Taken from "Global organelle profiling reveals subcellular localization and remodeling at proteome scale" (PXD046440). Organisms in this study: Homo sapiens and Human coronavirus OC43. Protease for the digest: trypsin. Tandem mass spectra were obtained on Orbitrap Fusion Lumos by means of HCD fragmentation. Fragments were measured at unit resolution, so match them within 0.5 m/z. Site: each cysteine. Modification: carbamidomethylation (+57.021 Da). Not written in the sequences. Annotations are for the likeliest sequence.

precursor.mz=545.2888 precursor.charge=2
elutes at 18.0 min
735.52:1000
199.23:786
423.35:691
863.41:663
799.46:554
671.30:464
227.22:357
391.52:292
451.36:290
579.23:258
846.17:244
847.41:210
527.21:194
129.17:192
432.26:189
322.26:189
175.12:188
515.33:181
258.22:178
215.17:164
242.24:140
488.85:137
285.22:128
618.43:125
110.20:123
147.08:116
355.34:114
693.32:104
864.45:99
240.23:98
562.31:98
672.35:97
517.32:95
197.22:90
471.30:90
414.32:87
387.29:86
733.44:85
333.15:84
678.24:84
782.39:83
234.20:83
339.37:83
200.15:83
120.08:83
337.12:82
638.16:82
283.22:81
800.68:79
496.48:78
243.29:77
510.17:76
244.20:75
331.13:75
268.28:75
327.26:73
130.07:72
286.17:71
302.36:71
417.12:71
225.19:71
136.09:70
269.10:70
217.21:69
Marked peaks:
175.12 → y1
322.26 → y2
451.36 → y3
579.23 → y4
678.24 → y5
735.52 → y6
863.41 → y7
432.26 → y7++
488.85 → y8++
227.22 → b2
355.34 → b3
562.31 → y4-NH3
423.35 → y7-H2O++
337.12 → b3-H2O
199.23 → a2
327.26 → a3
864.45 → y7 M+1
Possible peptides: {"LLQGVQEM(+15.99)R": "near certain"}
Mods: oxidation on M8
Elemental formula: C45H80N14O15S
Mass error: -1.6 ppm
Intensity explained: 47%
Cleavages seen: 8 of 8
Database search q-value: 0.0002
Source protein: Pleckstrin homology-like domain family B member 3 (PHLDB3, Q6NSJ2)
Position in protein: 215-223
Protein's organism: Homo sapiens